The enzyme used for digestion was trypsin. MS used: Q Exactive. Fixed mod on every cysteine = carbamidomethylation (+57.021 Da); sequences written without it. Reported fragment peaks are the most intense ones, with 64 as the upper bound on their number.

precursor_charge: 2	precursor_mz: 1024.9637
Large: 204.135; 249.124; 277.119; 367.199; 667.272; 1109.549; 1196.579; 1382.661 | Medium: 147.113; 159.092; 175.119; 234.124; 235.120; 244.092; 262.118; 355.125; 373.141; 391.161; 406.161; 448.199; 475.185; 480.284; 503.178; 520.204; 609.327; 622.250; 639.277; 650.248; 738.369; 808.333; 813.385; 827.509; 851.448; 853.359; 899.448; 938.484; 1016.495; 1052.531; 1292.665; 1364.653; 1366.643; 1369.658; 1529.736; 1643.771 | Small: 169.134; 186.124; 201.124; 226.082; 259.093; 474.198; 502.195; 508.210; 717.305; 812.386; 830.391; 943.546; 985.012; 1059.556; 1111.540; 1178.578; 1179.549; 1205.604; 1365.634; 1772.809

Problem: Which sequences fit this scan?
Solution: FEENFWSGNSLEELYGK - 99%

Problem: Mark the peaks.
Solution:
1196.579,y11
1382.661,y12
277.119,b2
367.199,y3
1109.549,y10
204.135,y2
667.272,b5
249.124,a2
520.204,b4
480.284,y4
738.369,y6
609.327,y5
1529.736,y13
406.161,b3
938.484,y8
244.092,EN internal
159.092,immonium W
147.113,y1
391.161,ENF internal
650.248,b5-NH3
639.277,a5
813.385,y14-H2O++
853.359,b6
1643.771,y14
851.448,y7
1052.531,y9
262.118,NF internal
503.178,b4-NH3
1364.653,y12-H2O
234.124,NF-CO internal
1366.643,y12-NH3 isotope
448.199,NFW internal
1179.549,y11-NH3
201.124,SL internal
186.124,y2-H2O
502.195,b4-H2O
1365.634,y12-NH3
226.082,EN-H2O internal
1178.578,y11-H2O
1772.809,y15
259.093,EE internal

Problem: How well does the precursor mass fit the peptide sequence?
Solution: Computed m/z 1024.9654, giving -1.7 ppm error.

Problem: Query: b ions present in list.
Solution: b2, b3, b4, b5 and b6.

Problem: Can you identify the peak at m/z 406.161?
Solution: The signal at m/z 406.161 corresponds to b3, namely the first 3 residues (FEE), charge 1+.